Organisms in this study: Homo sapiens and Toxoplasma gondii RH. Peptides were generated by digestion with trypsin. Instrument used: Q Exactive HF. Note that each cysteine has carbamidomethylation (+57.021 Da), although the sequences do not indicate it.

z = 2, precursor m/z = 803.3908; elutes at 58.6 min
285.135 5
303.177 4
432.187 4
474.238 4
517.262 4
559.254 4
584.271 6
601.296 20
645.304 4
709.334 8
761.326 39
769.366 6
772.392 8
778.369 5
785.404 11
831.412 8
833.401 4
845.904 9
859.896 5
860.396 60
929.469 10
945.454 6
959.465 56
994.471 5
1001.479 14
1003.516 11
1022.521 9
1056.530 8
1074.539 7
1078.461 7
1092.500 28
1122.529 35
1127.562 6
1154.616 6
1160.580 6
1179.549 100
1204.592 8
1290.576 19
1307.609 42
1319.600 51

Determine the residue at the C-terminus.
Arginine [R].

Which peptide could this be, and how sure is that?
GIQQGYVVCPAEER
Confidence: almost certain
Competing matches: -

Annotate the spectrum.
584.271: y5-17
601.296: y5
645.304: y11-18^2
709.334: y12-18^2
761.326: y6
860.396: y7
959.465: y8
1122.529: y9
1179.549: y10
1290.576: y11-17
1307.609: y11